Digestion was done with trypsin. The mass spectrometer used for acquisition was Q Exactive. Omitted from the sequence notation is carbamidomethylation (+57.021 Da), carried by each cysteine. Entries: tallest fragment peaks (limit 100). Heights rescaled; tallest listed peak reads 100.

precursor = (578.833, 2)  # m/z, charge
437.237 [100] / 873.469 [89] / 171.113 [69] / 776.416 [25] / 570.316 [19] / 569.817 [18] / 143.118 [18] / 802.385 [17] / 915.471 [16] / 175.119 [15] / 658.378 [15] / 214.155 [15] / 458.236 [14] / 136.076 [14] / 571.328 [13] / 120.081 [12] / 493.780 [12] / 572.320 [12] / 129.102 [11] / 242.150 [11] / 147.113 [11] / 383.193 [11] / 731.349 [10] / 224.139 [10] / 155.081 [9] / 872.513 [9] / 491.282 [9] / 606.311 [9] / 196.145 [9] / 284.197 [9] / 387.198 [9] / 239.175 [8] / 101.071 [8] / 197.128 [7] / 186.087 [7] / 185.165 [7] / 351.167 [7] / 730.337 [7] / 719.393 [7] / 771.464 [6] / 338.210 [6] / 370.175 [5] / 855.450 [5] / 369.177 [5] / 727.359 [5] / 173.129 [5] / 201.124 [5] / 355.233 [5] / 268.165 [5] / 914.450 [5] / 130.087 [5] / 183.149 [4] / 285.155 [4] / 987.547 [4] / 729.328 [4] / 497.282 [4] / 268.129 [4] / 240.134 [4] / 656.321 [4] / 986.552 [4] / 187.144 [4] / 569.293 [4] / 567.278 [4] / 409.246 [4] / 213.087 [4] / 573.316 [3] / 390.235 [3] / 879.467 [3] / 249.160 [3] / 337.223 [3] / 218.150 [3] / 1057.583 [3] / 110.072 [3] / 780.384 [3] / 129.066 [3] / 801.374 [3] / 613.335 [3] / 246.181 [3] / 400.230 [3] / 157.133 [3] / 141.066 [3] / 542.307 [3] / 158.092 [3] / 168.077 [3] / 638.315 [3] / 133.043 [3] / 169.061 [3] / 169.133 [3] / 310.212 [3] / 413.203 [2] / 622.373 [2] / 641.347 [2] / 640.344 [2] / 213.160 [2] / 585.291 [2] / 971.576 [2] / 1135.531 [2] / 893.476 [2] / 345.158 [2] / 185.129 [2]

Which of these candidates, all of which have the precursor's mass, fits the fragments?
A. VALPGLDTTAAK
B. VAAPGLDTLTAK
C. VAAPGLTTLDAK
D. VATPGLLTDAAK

Option A. Matched b and y ions: 14 for A, 7 for B, 7 for C and 6 for D.

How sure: 99%
Ion assignments: [(437.237, "y9++"), (873.469, "y9"), (171.113, "b2"), (776.416, "y8"), (570.316, "p-NH3++"), (143.118, "a2"), (493.780, "y10++"), (129.102, "y1-H2O"), (147.113, "y1"), (383.193, "int(PGLD)"), (155.081, "int(PG)"), (491.282, "y5"), (606.311, "y6"), (284.197, "b3"), (719.393, "y7"), (855.450, "y9-H2O"), (201.124, "y2-NH3"), (268.165, "int(LPG)"), (130.087, "y1-NH3"), (987.547, "y10 isotope"), (986.552, "y10"), (390.235, "y4"), (218.150, "y2"), (1057.583, "y11"), (157.133, "int(AL-CO)"), (585.291, "int(PGLDTT)"), (185.129, "int(AL)")]